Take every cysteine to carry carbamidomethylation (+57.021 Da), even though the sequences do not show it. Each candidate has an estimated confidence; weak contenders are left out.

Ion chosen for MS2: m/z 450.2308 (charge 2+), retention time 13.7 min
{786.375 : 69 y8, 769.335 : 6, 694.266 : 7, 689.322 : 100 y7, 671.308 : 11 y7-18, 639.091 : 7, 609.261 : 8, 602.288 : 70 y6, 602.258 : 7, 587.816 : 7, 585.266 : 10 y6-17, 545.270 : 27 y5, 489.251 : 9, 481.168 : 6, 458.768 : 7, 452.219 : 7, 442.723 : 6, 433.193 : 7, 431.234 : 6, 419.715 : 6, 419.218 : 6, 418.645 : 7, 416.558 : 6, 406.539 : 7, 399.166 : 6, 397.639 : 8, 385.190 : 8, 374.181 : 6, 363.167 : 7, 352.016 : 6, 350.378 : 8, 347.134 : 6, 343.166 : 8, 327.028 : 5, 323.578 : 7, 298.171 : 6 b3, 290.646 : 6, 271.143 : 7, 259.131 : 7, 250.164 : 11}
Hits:
* LPSGPSDAR, probability 0.99
Modifications: none; Elemental formula: C37H62N12O14; Monoisotopic mass: 898.4508 Da; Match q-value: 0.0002; Source protein: Transporter, major facilitator superfamily (CCNA_02439, A0A0H3CAG1); Precursor neutral mass: 898.447 Da

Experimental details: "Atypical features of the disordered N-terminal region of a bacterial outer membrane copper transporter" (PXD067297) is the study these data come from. Biological source: Caulobacter vibrioides NA1000. Experimental condition: strain: NA1000; medium: PYE. Enzyme: trypsin. Acquired on timsTOF Pro.